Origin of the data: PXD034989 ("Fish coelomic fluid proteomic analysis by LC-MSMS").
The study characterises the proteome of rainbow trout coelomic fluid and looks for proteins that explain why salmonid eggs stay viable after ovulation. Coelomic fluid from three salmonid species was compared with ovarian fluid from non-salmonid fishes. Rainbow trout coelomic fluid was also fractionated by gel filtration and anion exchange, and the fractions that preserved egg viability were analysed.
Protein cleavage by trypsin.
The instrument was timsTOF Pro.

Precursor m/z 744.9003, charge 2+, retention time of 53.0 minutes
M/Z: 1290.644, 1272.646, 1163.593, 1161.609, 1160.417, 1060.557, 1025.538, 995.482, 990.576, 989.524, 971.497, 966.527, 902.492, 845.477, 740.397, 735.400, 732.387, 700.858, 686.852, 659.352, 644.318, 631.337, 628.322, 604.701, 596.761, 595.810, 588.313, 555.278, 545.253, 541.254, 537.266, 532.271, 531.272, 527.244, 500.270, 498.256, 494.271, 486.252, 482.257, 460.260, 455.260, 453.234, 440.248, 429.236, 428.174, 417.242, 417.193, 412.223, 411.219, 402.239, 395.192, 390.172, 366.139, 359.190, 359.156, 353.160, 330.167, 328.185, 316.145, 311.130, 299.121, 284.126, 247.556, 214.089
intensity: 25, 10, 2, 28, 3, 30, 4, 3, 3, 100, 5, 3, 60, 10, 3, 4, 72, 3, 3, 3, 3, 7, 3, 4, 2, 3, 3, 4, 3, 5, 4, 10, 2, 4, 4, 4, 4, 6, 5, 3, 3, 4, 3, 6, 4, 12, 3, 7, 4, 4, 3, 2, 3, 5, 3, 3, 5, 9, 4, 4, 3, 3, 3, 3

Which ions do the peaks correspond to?
417.242 y_3 +IER | 532.271 y_4 +D | 631.337 y_5 +V | 732.387 y_6 +T | 845.477 y_7 +I | 902.492 y_8 +G | 989.524 y_9 +S | 1060.557 y_10 +A | 1161.609 y_11 +T | 1290.644 y_12 +E | 328.185 b_3 +VVE | 429.236 b_4 +T | 500.270 b_5 +A | 644.318 b_7 +SG | 971.497 y_9-H2O | 486.252 y_9-H2O 2+ | 1272.646 y_12-H2O | 686.852 y_13-NH3 2+ | 411.219 b_4-H2O | 482.257 b_5-H2O | 330.167 int. VET | 359.190 int. SGIT

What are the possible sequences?
VVETASGITVDIER
Confidence: almost certain

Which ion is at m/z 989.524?
Identity of m/z 989.524: y_9 - the last 9 residues (SGITVDIER), charge 1+.